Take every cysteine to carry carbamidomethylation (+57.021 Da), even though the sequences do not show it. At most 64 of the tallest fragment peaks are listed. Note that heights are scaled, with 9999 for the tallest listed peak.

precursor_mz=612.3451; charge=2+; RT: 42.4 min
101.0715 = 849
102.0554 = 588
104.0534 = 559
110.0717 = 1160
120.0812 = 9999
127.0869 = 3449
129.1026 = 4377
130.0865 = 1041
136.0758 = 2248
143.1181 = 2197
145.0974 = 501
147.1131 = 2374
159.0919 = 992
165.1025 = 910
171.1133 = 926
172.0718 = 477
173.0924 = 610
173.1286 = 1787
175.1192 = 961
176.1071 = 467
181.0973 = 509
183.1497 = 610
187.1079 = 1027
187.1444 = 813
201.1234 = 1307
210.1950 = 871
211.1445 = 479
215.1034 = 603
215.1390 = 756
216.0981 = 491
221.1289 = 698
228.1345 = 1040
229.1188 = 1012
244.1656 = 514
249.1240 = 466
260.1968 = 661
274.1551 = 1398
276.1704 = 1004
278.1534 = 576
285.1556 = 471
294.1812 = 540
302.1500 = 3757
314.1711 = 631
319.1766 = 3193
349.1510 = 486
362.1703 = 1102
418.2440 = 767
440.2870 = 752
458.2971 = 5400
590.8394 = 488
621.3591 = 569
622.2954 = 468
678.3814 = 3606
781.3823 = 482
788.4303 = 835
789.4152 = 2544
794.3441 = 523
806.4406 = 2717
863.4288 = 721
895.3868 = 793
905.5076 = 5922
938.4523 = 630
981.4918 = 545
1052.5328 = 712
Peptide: (carb)-FKVQGYPTIK
Probability: 0.85
Mods: carbamylation on the N-terminus
Molecular formula: C58H90N14O15
Theoretical neutral mass: 1222.6710 Da
Precursor error: +3.8 ppm
Intensity explained: 63%
Backbone bonds with an ion: 7 of 9
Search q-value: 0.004
Source protein: Protein disulfide-isomerase (LOC116295368, A0A6P8I2E5)
Stretches of unproven order: F1-K2, P7-T8
Interpreted peaks:
| m/z | ion |
|---|---|
| 147.1131 | y1 |
| 260.1968 | y2 |
| 458.2971 | y4 |
| 621.3591 | y5 |
| 678.3814 | y6 |
| 806.4406 | y7 |
| 905.5076 | y8 |
| 319.1766 | b2 |
| 418.2440 | b3 |
| 129.1026 | y1-H2O |
| 130.0865 | y1-NH3 |
| 440.2870 | y4-H2O |
| 788.4303 | y7-H2O |
| 789.4152 | y7-NH3 |
| 302.1500 | b2-NH3 |
| 187.1444 | internal TI-CO |
| 215.1390 | internal TI |
| 228.1345 | internal VQ |
| 285.1556 | internal VQG |
| 349.1510 | internal QGY |
| 362.1703 | internal YPT |
| 101.0715 | Imm-Q |
| 120.0812 | Imm-F |
| 136.0758 | Imm-Y |

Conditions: Sample from Actinia fragacea. Sample details: extract: SDT buffer protein extract, trypsin digest. Protein digestion was performed with trypsin. Note that the data were acquired on Q Exactive HF with HCD fragmentation.